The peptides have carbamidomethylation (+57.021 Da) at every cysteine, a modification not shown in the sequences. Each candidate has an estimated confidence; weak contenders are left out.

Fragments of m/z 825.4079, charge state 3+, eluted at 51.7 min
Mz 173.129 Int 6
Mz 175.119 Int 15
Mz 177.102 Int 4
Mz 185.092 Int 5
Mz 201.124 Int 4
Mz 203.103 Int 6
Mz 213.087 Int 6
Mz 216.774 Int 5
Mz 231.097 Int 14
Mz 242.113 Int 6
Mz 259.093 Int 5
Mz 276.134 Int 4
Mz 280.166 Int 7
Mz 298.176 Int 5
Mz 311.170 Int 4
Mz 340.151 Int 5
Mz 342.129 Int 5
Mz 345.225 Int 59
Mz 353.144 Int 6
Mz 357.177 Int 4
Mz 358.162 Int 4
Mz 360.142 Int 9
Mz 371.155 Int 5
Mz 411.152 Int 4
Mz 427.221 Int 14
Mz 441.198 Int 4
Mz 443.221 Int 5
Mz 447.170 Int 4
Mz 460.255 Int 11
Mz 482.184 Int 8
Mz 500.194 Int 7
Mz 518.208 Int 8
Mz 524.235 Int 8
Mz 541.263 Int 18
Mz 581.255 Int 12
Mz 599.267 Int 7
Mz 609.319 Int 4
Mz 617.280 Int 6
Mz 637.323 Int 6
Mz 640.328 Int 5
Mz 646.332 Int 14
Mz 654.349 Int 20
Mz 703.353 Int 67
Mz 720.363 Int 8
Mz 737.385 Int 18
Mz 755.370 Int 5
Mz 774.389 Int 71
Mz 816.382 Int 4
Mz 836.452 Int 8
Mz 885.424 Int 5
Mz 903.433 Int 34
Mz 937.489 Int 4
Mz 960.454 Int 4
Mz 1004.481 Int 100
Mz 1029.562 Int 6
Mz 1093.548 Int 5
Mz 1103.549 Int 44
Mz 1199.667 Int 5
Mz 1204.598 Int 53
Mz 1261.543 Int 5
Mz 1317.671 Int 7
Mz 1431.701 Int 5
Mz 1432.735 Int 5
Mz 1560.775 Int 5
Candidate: ASTEEVPSLENLTVTEAGWDGLR
Assignment confidence: firm, 99%
Modified residues: none
Chemical formula: C106H168N28O40
Mass error: +1.9 ppm
Intensity explained: 81%
Bond coverage: 14 of 22
From protein: Tenascin (Tnc, Q80YX1)
Organism: Mus musculus
Residues whose order the peaks leave open: A1-E5, P7-L9, E10-N11, G21-L22
Matched peaks:
Mz 173.129 Int 6 <internal-SL-28>
Mz 175.119 Int 15 <y1>
Mz 177.102 Int 4 <n/a>
Mz 185.092 Int 5 <internal-PS>
Mz 201.124 Int 4 <internal-SL>
Mz 203.103 Int 6 <internal-TE-28>
Mz 213.087 Int 6 <internal-TE-18>
Mz 216.774 Int 5 <n/a>
Mz 231.097 Int 14 <internal-TE>
Mz 242.113 Int 6 <b3-18>
Mz 259.093 Int 5 <internal-EE>
Mz 276.134 Int 4 <n/a>
Mz 280.166 Int 7 <internal-PSL-18>
Mz 298.176 Int 5 <internal-PSL>
Mz 311.170 Int 4 <n/a>
Mz 340.151 Int 5 <internal-EEV-18>
Mz 342.129 Int 5 <internal-TEE-18>
Mz 345.225 Int 59 <y3>
Mz 353.144 Int 6 <n/a>
Mz 357.177 Int 4 <internal-LEN>
Mz 358.162 Int 4 <internal-EEV>
Mz 360.142 Int 9 <internal-TEE>
Mz 371.155 Int 5 <b4-18>
Mz 411.152 Int 4 <n/a>
Mz 427.221 Int 14 <internal-PSLE>
Mz 441.198 Int 4 <n/a>
Mz 443.221 Int 5 <y4-17>
Mz 447.170 Int 4 <internal-STEE>
Mz 460.255 Int 11 <y4>
Mz 482.184 Int 8 <n/a>
Mz 500.194 Int 7 <b5-18>
Mz 518.208 Int 8 <b5>
Mz 524.235 Int 8 <n/a>
Mz 541.263 Int 18 <internal-PSLEN>
Mz 581.255 Int 12 <n/a>
Mz 599.267 Int 7 <b6-18>
Mz 609.319 Int 4 <n/a>
Mz 617.280 Int 6 <b6>
Mz 637.323 Int 6 <n/a>
Mz 640.328 Int 5 <n/a>
Mz 646.332 Int 14 <y5>
Mz 654.349 Int 20 <internal-PSLENL>
Mz 703.353 Int 67 <y6>
Mz 720.363 Int 8 <n/a>
Mz 737.385 Int 18 <n/a>
Mz 755.370 Int 5 <n/a>
Mz 774.389 Int 71 <y7>
Mz 816.382 Int 4 <n/a>
Mz 836.452 Int 8 <n/a>
Mz 885.424 Int 5 <y8-18>
Mz 903.433 Int 34 <y8>
Mz 937.489 Int 4 <n/a>
Mz 960.454 Int 4 <n/a>
Mz 1004.481 Int 100 <y9>
Mz 1029.562 Int 6 <n/a>
Mz 1093.548 Int 5 <n/a>
Mz 1103.549 Int 44 <y10>
Mz 1199.667 Int 5 <n/a>
Mz 1204.598 Int 53 <y11>
Mz 1261.543 Int 5 <n/a>
Mz 1317.671 Int 7 <y12>
Mz 1431.701 Int 5 <n/a>
Mz 1432.735 Int 5 <n/a>
Mz 1560.775 Int 5 <y14>

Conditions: Sample species: Mus musculus. The proteins were cleaved with trypsin. The instrument in this experiment was Q Exactive HF.